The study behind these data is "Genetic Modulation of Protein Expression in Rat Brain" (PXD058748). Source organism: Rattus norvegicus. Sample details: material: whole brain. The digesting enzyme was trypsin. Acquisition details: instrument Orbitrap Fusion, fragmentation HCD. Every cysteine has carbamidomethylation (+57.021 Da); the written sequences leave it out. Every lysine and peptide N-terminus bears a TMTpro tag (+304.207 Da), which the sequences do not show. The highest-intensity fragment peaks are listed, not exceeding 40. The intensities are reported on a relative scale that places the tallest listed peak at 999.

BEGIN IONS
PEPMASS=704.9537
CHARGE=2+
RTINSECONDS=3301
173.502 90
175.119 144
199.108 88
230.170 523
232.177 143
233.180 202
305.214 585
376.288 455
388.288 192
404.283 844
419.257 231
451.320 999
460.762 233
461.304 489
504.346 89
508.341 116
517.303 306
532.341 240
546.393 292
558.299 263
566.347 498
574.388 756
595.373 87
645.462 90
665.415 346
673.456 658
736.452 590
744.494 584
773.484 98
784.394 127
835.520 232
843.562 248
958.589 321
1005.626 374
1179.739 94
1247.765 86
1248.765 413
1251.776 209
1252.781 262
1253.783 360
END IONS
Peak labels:
ion	m/z
whole tag	305.214
a1+	376.288
b1+	404.283
y1+	451.320
b2+	461.304
a3+	546.393
y2+	566.347
b3+	574.388
a4+	645.462
y3+	665.415
b4+	673.456
y4+	736.452
b5+	744.494
y5+	835.520
b6+	843.562
b7+	958.589
y7+	1005.626
Putative IDs:
* VGLVAVDK (very likely)
* VGIVAVDK (long shot)
The sequence fits with Ile and with Leu.
Modified residues: only the fixed ones | Precursor error: -1.3 ppm | Share of listed intensity explained: 65% | Bond coverage: 7 of 7 | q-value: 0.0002